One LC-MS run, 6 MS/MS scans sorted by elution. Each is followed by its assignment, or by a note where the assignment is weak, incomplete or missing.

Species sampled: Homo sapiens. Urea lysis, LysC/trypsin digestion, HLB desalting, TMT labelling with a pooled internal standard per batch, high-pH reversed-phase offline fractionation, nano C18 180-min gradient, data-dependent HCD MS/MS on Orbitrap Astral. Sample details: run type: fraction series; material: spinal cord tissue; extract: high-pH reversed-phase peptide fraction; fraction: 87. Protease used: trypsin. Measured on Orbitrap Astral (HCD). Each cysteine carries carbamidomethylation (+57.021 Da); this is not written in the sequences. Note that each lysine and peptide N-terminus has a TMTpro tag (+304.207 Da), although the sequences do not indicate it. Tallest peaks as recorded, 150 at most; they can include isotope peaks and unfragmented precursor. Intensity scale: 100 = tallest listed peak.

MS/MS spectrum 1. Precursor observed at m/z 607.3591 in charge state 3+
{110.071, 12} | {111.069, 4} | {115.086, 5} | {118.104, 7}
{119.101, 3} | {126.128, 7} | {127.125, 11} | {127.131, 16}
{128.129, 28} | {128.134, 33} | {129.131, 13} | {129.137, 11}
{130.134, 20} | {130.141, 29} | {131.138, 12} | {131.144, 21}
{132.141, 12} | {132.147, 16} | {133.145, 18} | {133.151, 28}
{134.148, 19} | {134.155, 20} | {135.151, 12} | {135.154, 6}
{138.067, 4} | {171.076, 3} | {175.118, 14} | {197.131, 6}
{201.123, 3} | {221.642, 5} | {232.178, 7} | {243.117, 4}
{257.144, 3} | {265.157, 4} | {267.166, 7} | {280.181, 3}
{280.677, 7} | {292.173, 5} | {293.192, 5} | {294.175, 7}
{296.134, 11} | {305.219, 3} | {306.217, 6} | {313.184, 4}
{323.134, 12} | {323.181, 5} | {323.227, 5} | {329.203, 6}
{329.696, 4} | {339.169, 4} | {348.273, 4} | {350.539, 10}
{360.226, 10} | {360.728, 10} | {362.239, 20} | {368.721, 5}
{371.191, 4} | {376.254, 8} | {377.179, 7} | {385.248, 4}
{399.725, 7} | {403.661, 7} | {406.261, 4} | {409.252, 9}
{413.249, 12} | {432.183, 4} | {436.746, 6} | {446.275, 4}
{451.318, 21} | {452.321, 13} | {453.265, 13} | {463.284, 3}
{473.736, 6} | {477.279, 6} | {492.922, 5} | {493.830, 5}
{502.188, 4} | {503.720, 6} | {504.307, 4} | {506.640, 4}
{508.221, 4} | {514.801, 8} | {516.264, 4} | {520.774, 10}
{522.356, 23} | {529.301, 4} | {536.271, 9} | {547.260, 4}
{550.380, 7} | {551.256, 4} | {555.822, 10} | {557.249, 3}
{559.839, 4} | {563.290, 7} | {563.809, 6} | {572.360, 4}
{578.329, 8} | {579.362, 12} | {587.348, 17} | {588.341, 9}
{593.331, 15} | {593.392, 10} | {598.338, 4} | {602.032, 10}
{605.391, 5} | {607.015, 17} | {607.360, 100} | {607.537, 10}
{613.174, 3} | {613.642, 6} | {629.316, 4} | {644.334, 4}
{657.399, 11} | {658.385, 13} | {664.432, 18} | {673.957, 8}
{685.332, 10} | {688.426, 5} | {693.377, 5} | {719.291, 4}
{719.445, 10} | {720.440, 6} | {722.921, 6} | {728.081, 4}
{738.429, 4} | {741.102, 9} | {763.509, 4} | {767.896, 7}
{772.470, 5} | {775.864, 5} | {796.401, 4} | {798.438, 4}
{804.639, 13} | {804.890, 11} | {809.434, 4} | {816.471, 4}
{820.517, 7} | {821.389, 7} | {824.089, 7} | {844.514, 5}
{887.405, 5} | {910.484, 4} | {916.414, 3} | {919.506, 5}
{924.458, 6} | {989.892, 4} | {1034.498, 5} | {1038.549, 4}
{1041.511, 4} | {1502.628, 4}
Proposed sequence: GPQARGQ(+0.98)GVAAAK
Conf.: 65%
Could also be: GPQ(+0.98)ARGQGVAAAK (confidence 15%); GPQARGQGVAAAK at M+1 (confidence 10%)
Protein match: Coiled-coil and C2 domain-containing protein 1B (CC2D1B, Q5T0F9)
Species: Homo sapiens
Peak identities, assuming the first:
y1 451.318
y2 522.356
y3 593.392
y4 664.432
y5 763.509
y6 820.517
b1 362.239
b3 587.348
b4 658.385
b8-NH3++ 520.774
precursor+++ 607.360
reporter ion 126.128
reporter ion 127.125
reporter ion 127.131
reporter ion 128.129
reporter ion 128.134
reporter ion 129.131
reporter ion 129.137
reporter ion 130.134
reporter ion 130.141
reporter ion 131.138
reporter ion 131.144
reporter ion 132.141
reporter ion 132.147
reporter ion 133.145
reporter ion 133.151
reporter ion 134.148
reporter ion 134.155
reporter ion 135.151
reporter ion 135.154
y1 isotope 452.321

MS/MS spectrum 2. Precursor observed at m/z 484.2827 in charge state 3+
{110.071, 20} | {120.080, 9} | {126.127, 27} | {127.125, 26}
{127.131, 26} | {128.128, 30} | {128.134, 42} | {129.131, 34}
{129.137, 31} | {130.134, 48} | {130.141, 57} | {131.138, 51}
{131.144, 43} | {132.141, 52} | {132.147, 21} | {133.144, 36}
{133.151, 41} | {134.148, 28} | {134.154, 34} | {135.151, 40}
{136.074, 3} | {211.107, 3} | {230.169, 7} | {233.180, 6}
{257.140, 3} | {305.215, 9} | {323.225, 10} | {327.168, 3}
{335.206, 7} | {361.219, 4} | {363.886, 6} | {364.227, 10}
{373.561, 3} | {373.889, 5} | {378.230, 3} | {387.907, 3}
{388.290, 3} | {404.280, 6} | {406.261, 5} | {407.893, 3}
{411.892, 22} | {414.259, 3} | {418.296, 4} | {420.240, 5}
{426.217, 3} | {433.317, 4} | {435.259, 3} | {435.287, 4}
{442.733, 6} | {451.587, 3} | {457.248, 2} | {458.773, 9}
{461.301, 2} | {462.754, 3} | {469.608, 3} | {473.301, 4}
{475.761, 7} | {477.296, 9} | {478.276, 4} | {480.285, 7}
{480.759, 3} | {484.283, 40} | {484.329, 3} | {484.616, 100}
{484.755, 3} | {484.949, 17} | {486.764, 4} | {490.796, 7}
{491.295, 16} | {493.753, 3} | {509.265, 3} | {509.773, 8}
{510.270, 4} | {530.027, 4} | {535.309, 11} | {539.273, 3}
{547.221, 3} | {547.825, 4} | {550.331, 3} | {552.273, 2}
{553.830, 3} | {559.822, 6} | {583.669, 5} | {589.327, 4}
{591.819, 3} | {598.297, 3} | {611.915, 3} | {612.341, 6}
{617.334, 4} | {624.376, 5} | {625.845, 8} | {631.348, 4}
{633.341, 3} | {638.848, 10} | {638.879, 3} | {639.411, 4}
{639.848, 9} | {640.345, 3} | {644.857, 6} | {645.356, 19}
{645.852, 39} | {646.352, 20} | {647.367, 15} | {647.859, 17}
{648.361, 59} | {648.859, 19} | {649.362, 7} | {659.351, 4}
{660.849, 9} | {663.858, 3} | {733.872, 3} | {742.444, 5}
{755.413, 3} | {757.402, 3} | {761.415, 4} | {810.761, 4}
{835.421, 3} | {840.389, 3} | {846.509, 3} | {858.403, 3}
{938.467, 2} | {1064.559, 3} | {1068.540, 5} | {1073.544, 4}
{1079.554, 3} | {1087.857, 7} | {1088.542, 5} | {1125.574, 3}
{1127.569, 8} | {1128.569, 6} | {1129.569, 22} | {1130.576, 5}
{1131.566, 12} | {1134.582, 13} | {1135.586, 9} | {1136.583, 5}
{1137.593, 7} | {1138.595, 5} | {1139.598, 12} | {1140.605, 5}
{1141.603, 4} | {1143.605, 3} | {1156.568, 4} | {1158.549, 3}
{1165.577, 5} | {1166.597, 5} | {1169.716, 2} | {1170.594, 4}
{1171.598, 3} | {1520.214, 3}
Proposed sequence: not identified

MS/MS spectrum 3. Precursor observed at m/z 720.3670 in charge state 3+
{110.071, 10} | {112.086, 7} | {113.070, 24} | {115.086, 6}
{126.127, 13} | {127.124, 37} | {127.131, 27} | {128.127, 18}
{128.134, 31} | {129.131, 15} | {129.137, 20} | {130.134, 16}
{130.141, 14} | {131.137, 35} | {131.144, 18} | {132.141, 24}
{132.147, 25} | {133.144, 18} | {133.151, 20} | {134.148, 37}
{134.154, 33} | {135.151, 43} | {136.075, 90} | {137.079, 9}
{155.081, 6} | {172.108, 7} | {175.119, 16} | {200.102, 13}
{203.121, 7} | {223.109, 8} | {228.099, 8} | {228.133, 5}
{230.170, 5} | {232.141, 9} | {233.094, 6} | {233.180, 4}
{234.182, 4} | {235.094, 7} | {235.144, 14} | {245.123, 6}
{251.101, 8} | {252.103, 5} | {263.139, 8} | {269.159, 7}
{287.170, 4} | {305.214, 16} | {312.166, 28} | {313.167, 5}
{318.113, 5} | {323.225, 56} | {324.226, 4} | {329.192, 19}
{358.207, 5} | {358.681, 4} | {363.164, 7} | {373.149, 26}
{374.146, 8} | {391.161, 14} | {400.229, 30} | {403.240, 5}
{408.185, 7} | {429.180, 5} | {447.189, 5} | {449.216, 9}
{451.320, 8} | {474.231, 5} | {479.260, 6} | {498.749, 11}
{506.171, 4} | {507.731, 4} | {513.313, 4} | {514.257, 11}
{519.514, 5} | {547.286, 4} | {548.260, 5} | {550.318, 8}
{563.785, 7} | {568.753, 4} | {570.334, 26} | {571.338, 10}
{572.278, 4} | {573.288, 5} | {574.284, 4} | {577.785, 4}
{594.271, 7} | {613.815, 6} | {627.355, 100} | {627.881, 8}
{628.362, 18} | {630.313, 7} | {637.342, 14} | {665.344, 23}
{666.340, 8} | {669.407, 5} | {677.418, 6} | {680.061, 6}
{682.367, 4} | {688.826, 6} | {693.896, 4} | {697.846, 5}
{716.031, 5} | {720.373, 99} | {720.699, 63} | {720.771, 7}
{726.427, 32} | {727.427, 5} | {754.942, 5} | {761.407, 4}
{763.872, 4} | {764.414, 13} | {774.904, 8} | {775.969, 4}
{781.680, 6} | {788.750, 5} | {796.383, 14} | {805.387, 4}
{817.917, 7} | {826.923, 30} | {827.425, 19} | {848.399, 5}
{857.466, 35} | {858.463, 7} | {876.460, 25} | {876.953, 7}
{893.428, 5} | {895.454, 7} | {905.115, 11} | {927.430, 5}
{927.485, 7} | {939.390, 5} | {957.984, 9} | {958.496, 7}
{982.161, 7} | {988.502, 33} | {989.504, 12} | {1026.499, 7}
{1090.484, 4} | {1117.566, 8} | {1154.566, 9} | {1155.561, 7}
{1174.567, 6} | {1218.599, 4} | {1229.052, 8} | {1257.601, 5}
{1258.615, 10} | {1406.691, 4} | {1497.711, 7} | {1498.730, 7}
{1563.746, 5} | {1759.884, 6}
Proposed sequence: RSYVSSGEMMVGGLAPGR at M+1
Conf.: 90%
Molecular formula: C85[13C]7H153N25[15N]2O28S2
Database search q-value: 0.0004
Protein match: Glial fibrillary acidic protein (GFAP, P14136)
Species: Homo sapiens
Peak identities:
y1 175.119
y2 232.141
y3 329.192
y4 400.229
y5 513.313
y6 570.334
y7 627.355
y8 726.427
y9 857.466
y10 988.502
y12 1174.567
y3-NH3 312.166
int(GGL) 228.133
int(GEM) 318.113
imm R-NH3 112.086
imm Y 136.075
cleaved tag 305.214
reporter ion 126.127
reporter ion 127.124
reporter ion 127.131
reporter ion 128.127
reporter ion 128.134
reporter ion 129.131
reporter ion 129.137
reporter ion 130.134
reporter ion 130.141
reporter ion 131.137
reporter ion 131.144
reporter ion 132.141
reporter ion 132.147
reporter ion 133.144
reporter ion 133.151
reporter ion 134.148
reporter ion 134.154
reporter ion 135.151
imm Y isotope 137.079
y3-NH3 isotope 313.167
y6 isotope 571.338
y7 isotope 628.362
y8 isotope 727.427
y9 isotope 858.463
y10 isotope 989.504

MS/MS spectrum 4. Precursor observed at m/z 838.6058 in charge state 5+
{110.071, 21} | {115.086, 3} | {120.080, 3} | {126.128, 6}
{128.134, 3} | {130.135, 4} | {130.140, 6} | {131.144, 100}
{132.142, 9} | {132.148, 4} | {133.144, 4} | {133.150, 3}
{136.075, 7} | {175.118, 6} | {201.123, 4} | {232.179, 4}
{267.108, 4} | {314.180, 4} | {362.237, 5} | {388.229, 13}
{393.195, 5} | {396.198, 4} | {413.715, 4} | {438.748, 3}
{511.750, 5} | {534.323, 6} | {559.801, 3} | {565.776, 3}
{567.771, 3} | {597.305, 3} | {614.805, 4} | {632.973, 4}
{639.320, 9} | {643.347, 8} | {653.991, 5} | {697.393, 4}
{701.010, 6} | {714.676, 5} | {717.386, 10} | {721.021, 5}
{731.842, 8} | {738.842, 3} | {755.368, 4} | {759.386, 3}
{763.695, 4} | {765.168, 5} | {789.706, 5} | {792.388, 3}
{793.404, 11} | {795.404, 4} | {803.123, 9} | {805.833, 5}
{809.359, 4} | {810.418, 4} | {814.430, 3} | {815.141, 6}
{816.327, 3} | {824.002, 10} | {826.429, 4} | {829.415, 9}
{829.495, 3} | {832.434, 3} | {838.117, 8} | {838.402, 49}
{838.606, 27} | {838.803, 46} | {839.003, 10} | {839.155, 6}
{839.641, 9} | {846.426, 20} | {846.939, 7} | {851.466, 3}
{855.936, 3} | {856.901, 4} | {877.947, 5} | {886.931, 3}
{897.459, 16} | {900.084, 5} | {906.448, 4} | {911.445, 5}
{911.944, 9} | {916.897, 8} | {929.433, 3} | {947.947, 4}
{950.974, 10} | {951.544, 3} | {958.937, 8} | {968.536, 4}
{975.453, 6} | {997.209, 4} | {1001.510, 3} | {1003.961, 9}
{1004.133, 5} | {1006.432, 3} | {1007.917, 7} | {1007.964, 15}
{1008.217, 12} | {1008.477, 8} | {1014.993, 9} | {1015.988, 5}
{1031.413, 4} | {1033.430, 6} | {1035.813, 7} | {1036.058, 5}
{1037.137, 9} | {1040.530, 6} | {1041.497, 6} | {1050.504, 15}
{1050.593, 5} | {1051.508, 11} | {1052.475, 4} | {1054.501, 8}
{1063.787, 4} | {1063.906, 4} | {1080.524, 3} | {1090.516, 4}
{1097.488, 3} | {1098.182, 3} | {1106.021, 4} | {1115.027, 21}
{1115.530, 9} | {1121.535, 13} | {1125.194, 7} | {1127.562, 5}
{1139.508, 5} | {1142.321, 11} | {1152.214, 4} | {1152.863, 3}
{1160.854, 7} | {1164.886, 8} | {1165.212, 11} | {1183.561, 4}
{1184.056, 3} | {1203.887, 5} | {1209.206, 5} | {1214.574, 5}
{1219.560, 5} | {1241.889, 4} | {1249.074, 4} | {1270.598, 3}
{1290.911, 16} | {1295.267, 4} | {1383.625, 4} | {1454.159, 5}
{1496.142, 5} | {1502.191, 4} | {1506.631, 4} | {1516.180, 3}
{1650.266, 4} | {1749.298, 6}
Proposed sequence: TQYEAMASSNMHEAEEWYRSKFADLTDAAAR at M+1
Conf.: 90%
Molecular formula: C169[13C]14H277N45[15N]4O59S2
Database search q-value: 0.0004
Protein match: Glial fibrillary acidic protein (GFAP, P14136)
Species: Homo sapiens
Peak identities:
y1 175.118
y4 388.229
y7 717.386
y10 1050.504
y27+++ 1121.535
b2 534.323
b3 697.393
b4 826.429
b5 897.459
precursor^5 838.402
imm H 110.071
imm F 120.080
imm Y 136.075
reporter ion 126.128
reporter ion 128.134
reporter ion 130.135
reporter ion 130.140
reporter ion 131.144
reporter ion 132.142
reporter ion 132.148
reporter ion 133.144
reporter ion 133.150
precursor^5 isotope 838.606
precursor^5 2nd isotope 838.803
precursor^5 3rd isotope 839.003
y10 isotope 1051.508

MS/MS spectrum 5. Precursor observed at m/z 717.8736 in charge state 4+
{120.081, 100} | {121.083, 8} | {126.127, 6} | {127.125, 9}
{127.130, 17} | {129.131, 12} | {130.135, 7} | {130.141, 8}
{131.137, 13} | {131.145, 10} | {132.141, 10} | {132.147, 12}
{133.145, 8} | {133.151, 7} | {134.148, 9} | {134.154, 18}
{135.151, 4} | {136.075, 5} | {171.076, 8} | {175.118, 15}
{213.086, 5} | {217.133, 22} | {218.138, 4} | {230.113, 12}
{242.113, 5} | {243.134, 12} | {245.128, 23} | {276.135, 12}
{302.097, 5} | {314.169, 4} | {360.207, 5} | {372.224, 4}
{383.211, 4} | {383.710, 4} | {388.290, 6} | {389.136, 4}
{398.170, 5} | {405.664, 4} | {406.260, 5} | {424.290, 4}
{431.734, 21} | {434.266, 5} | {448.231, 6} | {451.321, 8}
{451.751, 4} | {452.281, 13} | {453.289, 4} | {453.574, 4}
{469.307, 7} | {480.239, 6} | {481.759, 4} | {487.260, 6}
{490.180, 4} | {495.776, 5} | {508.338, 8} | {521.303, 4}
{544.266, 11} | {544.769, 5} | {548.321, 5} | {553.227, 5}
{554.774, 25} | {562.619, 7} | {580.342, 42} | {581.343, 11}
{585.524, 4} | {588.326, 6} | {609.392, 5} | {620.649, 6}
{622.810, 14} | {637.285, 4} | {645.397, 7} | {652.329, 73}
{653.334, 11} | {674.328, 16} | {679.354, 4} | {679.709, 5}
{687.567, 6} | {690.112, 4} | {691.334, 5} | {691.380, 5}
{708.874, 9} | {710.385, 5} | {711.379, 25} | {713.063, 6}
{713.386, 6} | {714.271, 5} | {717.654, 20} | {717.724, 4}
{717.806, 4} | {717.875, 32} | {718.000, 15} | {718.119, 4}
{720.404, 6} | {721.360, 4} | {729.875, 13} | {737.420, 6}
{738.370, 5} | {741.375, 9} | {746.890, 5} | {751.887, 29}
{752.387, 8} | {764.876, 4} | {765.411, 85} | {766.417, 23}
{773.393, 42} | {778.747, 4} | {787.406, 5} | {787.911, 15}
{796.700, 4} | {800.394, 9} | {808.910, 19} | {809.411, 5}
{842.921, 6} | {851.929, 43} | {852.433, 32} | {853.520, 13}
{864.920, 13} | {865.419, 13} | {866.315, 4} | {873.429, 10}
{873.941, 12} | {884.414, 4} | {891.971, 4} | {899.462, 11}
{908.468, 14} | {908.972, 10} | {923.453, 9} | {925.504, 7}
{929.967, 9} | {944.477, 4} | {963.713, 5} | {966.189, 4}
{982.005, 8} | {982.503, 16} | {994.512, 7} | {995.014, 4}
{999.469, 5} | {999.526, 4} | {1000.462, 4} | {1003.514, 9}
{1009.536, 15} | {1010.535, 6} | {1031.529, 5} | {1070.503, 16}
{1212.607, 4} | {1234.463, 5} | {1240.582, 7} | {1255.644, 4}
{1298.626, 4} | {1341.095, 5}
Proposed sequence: TMDLPFLEASTLRAGERPELCR at M+2
Conf.: 85%
Molecular formula: C117[13C]7H205N33[15N]2O38S2
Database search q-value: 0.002
Protein match: 1-phosphatidylinositol 4,5-bisphosphate phosphodiesterase gamma-1 (PLCG1, P19174)
Species: Homo sapiens
Peak identities:
y1 175.118
y3 448.231
y5 674.328
y7++ 480.239
y9++ 544.266
b1 406.260
b3 652.329
b4 765.411
b6 1009.536
y8-NH3 999.469
y9-NH3 1070.503
y17-NH3++ 994.512
a4 737.420
int(LEA) 314.169
imm F 120.081
reporter ion 126.127
reporter ion 127.125
reporter ion 127.130
reporter ion 129.131
reporter ion 130.135
reporter ion 130.141
reporter ion 131.137
reporter ion 131.145
reporter ion 132.141
reporter ion 132.147
reporter ion 133.145
reporter ion 133.151
reporter ion 134.148
reporter ion 134.154
reporter ion 135.151
imm F isotope 121.083
y9++ isotope 544.769
b3 isotope 653.334
b4 isotope 766.417
y17-NH3++ isotope 995.014
b6 isotope 1010.535

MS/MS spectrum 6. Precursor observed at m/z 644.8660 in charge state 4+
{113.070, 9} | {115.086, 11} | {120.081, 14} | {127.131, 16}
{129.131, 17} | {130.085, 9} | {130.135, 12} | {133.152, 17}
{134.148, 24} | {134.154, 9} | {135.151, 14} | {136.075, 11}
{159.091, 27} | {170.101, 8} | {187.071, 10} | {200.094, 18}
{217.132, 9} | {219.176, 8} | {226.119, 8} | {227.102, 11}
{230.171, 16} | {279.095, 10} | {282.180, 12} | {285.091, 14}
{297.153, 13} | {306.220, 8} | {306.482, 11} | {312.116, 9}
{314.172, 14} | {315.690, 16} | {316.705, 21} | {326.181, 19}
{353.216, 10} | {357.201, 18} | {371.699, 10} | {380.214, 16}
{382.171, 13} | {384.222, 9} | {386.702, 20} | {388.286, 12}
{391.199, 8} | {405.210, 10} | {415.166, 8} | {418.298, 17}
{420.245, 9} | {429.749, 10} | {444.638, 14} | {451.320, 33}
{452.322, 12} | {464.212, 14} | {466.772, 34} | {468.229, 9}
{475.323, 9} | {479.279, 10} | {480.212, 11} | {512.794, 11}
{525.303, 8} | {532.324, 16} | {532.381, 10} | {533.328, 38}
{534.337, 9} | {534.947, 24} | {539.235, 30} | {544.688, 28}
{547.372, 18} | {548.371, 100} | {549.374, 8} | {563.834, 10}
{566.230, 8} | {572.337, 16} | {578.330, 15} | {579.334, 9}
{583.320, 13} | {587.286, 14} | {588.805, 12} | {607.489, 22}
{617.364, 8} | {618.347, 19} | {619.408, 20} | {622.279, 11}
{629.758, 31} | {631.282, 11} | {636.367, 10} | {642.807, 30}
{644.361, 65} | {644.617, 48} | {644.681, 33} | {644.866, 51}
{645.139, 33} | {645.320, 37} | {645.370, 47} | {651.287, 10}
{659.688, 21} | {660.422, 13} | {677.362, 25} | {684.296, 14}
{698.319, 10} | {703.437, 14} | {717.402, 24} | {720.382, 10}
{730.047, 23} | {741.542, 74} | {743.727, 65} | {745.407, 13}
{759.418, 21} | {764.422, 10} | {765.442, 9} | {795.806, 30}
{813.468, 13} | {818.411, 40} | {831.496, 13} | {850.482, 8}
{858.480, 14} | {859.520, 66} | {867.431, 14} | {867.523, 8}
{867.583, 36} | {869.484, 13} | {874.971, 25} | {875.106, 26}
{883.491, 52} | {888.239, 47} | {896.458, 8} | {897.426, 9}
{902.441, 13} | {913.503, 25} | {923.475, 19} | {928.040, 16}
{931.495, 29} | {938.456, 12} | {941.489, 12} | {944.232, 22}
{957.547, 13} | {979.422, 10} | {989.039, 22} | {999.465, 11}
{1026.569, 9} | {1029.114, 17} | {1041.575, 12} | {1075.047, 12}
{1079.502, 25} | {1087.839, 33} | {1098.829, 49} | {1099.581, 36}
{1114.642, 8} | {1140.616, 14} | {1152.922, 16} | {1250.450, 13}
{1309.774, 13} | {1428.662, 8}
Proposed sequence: DIPEVVVSLAWDESLAPK
Conf.: 90%
Molecular formula: C106[13C]14H192N22[15N]4O35
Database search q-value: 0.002
Peak identities:
y1 451.320
y2 548.371
y3 619.408
y10++ 717.402
b1 420.245
b2 533.328
b4 759.418
b5 858.480
b6 957.547
b10-H2O 1309.774
precursor++++ 644.866
imm W 159.091
reporter ion 127.131
reporter ion 129.131
reporter ion 130.135
reporter ion 133.152
reporter ion 134.148
reporter ion 134.154
reporter ion 135.151
y1 isotope 452.322
y2 isotope 549.374